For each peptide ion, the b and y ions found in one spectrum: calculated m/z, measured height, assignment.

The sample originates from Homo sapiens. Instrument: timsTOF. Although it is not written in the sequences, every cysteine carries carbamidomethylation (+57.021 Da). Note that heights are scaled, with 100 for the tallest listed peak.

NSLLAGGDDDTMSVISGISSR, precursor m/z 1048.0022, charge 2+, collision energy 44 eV
315.17	47	b3+
349.18	100	y3+
428.25	47	b4+
499.29	61	b5+
519.29	37	y5+
556.31	75	b6+
606.32	94	y6+
613.33	46	b7+
719.40	37	y7+
728.36	38	b8+
843.38	83	b9+
905.51	41	y9+
958.41	33	b10+
1036.55	58	y10+
1059.46	46	b11+
1190.50	52	b12+
1252.62	47	y12+
1376.60	29	b14+
1489.68	31	b15+
1596.72	63	y16+

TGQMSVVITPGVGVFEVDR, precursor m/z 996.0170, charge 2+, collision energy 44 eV
287.14	41	b3+
290.15	61	y2+
418.18	66	b4+
505.21	23	b5+
604.28	84	b6+
703.34	100	b7+
816.43	41	b8+
821.42	53	y7+
917.48	42	b9+
920.48	33	y8+
977.51	51	y9+
1074.56	47	y10+
1175.61	34	y11+
1227.64	62	b13+
1288.69	27	y12+
1387.76	22	y13+

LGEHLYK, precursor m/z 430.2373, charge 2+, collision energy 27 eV
310.18	21	y2+
423.26	23	y3+
437.21	100	b4+
550.30	88	b5+
560.32	25	y4+
689.36	13	y5+
713.36	20	b6+
746.38	79	y6+

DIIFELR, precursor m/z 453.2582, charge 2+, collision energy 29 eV
288.20	100	y2+
417.25	78	y3+
564.31	66	y4+
677.40	95	y5+
790.48	74	y6+

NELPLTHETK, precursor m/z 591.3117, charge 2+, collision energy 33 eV
244.09	32	b2+
357.18	22	b3+
514.26	34	y4+
567.31	42	b5+
615.31	59	y5+
728.39	27	y6+
805.42	48	b7+
825.45	100	y7+
934.46	71	b8+
938.53	31	y8+
1035.51	20	b9+
1067.57	15	y9+

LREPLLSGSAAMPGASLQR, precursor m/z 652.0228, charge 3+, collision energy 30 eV
364.71	100	y7++
405.25	22	b7++
430.23	31	y8++
433.76	27	b8++
477.27	20	b9++
496.29	19	b4+
503.29	17	y4+
512.79	21	b10++
548.31	49	b11++
573.29	22	y12++
574.33	23	y5+
609.37	21	b5+
613.83	14	b12++
631.35	12	y6+
662.36	32	b13++
722.46	11	b6+
728.40	79	y7+
809.49	16	b7+
826.45	11	b17++
859.45	12	y8+
866.51	13	b8+
930.48	19	y9+
953.54	7	b9+
1001.52	7	y10+
1024.58	33	b10+
1095.62	20	b11+
1145.57	10	y12+
1226.66	10	b12+

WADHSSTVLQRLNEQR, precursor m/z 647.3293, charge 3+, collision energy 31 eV
442.70	58	b8++
472.26	85	y7++
641.32	100	b11++
784.42	99	y13++
841.93	59	y14++
884.39	78	b8+
943.51	34	y7+
997.47	43	b9+

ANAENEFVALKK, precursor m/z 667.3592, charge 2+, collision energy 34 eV
275.21	26	y2+
386.17	42	b4+
388.29	18	y3+
459.33	65	y4+
558.40	68	y5+
629.25	25	b6+
705.47	100	y6+
834.51	23	y7+
875.39	42	b8+
946.43	32	b9+
948.55	44	y8+
1077.59	50	y9+
1148.63	28	y10+

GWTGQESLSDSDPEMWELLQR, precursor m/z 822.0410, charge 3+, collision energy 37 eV
244.11	6	b2+
303.18	28	y2+
345.16	7	b3+
402.18	16	b4+
416.26	50	y3+
422.74	19	y6++
488.26	26	y7++
529.35	100	y4+
530.24	11	b5+
601.31	53	y9++
658.39	27	y5+
658.82	13	y10++
659.28	30	b6+
702.33	15	y11++
746.31	9	b7+
803.36	11	y13++
844.47	46	y6+
859.39	61	b8+
903.42	11	y15++
946.43	9	b9+
975.51	38	y7+
1060.48	10	y18++
1061.45	11	b10+
1104.55	15	y8+
1111.01	17	y19++
1148.49	16	b11+
1201.60	16	y9+
1263.51	8	b12+
1316.63	7	y10+
1403.66	23	y11+
1489.61	9	b14+
1620.65	16	b15+

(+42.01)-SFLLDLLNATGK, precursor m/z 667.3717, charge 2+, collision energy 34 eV
204.13	54	y2+
277.12	26	b2+
305.18	35	y3+
376.22	22	y4+
390.20	40	b3+
490.26	100	y5+
503.29	30	b4+
603.35	75	y6+
618.31	56	b5+
716.43	47	y7+
731.40	27	b6+
831.46	76	y8+
844.48	35	b7+
944.54	48	y9+
958.52	28	b8+
1029.56	34	b9+
1057.63	28	y10+
1130.61	45	b10+
1204.69	53	y11+